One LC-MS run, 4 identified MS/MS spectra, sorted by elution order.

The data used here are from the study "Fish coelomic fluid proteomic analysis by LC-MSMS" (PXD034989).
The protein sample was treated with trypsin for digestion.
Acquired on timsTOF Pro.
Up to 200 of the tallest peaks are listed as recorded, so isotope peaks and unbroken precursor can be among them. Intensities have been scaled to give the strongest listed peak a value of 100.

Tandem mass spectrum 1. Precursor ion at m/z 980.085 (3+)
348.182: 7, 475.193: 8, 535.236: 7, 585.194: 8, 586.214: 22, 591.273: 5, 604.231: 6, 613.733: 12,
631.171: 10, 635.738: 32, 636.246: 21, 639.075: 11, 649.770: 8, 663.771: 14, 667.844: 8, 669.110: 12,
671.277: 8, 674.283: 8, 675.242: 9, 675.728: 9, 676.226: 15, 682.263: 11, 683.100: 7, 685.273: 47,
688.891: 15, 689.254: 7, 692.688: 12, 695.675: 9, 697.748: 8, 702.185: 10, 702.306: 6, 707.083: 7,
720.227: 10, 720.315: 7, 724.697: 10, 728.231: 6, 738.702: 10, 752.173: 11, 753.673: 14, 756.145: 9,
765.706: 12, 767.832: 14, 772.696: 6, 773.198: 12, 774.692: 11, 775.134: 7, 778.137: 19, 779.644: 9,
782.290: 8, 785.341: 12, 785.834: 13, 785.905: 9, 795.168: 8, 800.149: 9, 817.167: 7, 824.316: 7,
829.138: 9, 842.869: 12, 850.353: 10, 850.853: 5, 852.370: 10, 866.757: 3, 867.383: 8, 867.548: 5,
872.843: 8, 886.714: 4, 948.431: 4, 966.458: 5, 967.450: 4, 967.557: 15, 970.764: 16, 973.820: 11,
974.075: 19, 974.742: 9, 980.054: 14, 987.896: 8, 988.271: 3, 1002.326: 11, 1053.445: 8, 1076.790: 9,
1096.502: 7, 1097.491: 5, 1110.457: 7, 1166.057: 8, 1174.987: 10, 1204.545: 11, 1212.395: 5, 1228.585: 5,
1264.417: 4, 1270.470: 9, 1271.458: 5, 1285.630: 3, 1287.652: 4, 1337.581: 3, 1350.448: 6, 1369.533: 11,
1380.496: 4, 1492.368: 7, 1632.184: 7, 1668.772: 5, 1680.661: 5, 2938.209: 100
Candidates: {"GSHSHDMGGQEFVTVNC[+57.0215]EVFENENSK": 0.90}
Calculated monoisotopic mass: 2937.2294 Da
Fragment assignments:
685.273 → b13++
635.738 → b12++
636.246 → b12++ M+1
974.075 → parent-H2O+++
785.341 → b15++
1369.533 → b13
850.353 → y7-NH3
1270.470 → b12
867.383 → y7
348.182 → y3
720.315 → y6
702.306 → y6-H2O
1668.772 → y14
966.458 → y8
591.273 → y5
948.431 → y8-H2O

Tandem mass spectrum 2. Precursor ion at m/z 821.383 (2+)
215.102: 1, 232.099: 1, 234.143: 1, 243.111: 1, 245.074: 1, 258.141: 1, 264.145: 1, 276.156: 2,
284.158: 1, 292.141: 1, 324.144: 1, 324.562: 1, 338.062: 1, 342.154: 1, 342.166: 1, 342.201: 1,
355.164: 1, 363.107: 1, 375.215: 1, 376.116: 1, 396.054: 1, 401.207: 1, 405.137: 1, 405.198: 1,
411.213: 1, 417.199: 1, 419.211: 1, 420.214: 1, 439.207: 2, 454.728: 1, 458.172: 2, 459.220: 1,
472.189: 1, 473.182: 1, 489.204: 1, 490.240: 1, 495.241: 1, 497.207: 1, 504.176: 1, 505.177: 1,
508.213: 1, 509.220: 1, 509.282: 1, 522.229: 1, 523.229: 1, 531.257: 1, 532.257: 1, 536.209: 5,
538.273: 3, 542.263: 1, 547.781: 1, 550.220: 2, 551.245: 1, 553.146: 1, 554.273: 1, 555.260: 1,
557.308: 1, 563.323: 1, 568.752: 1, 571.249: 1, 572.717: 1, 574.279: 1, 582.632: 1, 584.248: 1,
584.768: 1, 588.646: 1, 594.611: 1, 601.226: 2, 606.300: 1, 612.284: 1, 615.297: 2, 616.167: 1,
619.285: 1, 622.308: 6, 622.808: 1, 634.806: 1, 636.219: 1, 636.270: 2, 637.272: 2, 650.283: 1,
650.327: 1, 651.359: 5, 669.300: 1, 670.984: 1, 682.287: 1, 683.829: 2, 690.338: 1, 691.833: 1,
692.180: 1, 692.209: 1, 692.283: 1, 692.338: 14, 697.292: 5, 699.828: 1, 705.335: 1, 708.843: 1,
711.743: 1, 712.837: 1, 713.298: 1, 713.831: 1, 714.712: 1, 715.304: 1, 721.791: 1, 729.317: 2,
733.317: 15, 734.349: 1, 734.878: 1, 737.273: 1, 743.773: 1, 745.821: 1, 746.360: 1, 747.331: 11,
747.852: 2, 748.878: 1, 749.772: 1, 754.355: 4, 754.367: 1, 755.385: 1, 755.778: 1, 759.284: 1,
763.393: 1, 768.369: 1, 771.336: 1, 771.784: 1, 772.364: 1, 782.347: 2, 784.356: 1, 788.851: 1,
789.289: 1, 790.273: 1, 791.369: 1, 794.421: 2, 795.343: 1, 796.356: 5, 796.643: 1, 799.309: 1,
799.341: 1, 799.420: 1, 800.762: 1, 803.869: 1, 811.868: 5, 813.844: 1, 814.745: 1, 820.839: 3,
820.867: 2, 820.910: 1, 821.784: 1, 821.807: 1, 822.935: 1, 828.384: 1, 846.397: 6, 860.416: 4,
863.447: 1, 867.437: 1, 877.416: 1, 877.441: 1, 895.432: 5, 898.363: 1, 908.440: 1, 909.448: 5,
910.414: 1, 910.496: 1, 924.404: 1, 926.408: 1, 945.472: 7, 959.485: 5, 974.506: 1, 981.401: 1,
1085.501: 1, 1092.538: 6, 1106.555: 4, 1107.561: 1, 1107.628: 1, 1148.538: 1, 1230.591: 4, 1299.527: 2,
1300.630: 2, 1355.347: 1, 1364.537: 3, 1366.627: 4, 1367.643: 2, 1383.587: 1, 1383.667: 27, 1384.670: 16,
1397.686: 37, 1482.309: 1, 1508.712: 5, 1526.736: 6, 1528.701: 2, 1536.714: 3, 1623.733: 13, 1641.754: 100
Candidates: {"DEPGHFILPC[+57.0215]AEEK": 0.99}
Calculated monoisotopic mass: 1640.7505 Da
Fragment assignments:
1641.754 → parent
1397.686 → y12
733.317 → y6
1526.736 → y13
846.397 → y7
622.308 → y10++
796.356 → b7
536.209 → b5
1508.712 → y13-H2O
959.485 → y8
909.448 → b8
1366.627 → b12
1106.555 → y9
636.270 → y5
276.156 → y2
1300.630 → y11
637.272 → y5 M+1
439.207 → int PGHF
458.172 → int PC[+57.0215]AE
622.808 → y10++ M+1
405.198 → y3
508.213 → a5
1107.561 → y9 M+1
768.369 → a7
258.141 → y2-H2O
292.141 → int PGH
509.220 → a5 M+1
619.285 → b11++
342.154 → int GHF
715.304 → y6-H2O
690.338 → y12-H2O++
245.074 → b2
828.384 → y7-H2O

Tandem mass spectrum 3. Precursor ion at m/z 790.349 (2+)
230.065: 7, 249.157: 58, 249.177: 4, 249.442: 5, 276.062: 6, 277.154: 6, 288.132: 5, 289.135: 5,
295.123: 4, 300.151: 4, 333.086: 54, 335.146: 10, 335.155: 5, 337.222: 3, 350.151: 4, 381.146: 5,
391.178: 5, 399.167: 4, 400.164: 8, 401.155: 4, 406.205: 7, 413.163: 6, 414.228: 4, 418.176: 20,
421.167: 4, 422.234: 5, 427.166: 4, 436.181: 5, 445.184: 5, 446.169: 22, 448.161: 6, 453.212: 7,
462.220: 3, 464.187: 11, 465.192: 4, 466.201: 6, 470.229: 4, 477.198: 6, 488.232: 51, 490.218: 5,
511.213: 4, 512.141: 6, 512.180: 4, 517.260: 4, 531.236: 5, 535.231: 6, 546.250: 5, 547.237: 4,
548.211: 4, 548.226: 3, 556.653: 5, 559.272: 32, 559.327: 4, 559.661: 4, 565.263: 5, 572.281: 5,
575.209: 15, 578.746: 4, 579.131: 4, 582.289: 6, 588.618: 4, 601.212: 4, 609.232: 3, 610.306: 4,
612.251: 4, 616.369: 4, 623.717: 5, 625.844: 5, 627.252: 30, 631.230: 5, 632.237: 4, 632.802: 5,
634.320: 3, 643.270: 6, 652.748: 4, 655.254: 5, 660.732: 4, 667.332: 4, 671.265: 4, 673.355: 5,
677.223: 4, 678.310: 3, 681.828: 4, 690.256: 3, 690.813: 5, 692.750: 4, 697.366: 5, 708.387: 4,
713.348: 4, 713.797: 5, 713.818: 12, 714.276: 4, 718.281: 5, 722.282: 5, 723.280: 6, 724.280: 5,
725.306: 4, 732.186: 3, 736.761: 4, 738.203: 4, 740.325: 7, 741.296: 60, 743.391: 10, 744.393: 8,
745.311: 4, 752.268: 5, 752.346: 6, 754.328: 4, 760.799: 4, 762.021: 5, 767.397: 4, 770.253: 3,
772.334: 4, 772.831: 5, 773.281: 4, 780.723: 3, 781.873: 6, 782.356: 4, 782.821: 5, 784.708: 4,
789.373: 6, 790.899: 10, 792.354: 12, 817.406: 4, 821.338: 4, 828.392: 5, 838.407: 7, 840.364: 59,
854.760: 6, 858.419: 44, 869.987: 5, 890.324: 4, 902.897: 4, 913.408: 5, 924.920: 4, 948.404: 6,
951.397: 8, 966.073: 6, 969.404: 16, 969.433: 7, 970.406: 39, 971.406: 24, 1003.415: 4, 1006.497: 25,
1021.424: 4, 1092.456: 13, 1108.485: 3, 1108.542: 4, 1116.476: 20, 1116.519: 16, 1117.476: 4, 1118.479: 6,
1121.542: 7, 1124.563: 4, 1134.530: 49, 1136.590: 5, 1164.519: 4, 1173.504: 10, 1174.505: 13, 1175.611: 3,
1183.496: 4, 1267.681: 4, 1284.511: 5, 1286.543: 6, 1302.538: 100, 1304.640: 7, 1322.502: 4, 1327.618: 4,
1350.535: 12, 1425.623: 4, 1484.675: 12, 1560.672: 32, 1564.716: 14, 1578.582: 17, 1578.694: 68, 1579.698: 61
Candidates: {"C[+57.0215]DGIEFDAIAPDEK": 0.99}
Calculated monoisotopic mass: 1578.6872 Da
Fragment assignments:
1579.698 → parent
333.086 → b3
488.232 → y4
1134.530 → y10
858.419 → y8
559.272 → y5
446.169 → b4
418.176 → a4
1116.519 → y10-H2O
575.209 → b5
1092.456 → b10
743.391 → y7
744.393 → y7 M+1
1304.640 → y12
276.062 → b2
413.163 → int APDE
1286.543 → b12-H2O
722.282 → b6
391.178 → y3
470.229 → y4-H2O
1021.424 → b9
890.324 → b8-H2O
1003.415 → b9-H2O
Probable co-eluting peptide: YIEGFEVNYEC[+57.0215]R/2 at m/z 789.85, with b2 277.154, y2 335.146, y4 627.252, y5 741.296, y6 840.364, y7 969.404, y8 1116.476, y10 1302.538

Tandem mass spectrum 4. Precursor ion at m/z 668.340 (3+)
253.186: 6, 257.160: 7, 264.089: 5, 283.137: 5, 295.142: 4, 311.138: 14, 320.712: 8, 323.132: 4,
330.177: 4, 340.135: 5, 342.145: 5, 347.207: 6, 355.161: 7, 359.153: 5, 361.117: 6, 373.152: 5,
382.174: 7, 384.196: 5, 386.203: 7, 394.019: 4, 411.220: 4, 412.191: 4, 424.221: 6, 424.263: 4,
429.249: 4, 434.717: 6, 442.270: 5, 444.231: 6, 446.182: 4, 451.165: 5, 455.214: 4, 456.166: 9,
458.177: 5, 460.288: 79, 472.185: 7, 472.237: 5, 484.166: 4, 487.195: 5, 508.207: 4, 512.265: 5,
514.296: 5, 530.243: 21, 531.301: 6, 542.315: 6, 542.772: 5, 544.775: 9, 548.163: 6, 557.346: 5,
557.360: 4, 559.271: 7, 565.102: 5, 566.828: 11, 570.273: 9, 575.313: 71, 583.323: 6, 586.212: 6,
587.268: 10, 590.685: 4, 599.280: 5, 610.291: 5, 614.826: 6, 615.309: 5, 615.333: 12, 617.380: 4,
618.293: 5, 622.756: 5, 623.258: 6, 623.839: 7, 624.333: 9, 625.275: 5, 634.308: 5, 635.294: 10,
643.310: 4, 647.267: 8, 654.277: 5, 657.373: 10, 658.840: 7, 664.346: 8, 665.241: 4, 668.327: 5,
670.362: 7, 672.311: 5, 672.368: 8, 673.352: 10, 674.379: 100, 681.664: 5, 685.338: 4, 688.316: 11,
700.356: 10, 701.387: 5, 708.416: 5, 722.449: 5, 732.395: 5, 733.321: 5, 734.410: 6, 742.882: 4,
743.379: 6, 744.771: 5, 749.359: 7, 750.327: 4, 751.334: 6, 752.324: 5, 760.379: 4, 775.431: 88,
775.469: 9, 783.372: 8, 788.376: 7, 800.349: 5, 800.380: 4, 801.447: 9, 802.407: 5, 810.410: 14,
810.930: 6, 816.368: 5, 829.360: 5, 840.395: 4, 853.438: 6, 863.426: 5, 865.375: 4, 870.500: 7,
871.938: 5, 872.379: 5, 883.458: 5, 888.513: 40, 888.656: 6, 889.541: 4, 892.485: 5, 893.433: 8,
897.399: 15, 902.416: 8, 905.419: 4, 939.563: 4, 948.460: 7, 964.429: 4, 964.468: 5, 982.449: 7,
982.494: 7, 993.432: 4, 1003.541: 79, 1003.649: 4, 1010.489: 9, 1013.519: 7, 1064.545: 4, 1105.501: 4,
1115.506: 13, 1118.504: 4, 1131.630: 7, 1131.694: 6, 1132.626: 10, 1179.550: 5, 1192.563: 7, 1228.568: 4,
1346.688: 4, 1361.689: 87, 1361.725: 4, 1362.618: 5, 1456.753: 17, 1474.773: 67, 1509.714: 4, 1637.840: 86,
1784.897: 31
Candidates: {"AFFYIDDKDLTVDITAR": 0.99}
Calculated monoisotopic mass: 2002.0048 Da
Fragment assignments:
674.379 → y6
775.431 → y7
1361.689 → y12
1637.840 → y14
460.288 → y4
1003.541 → y9
575.313 → y5
1474.773 → y13
888.513 → y8
1784.897 → y15
1456.753 → y13-H2O
311.138 → int FY
810.410 → y14-H2O++
1115.506 → b9
1132.626 → y10 M+1
1131.630 → y10
623.839 → y11++
870.500 → y8-H2O
424.221 → int FYI
614.826 → y11-H2O++
347.207 → y3
472.237 → int IDDK
359.153 → int DDK
872.379 → b7
295.142 → int FF
330.177 → y3-NH3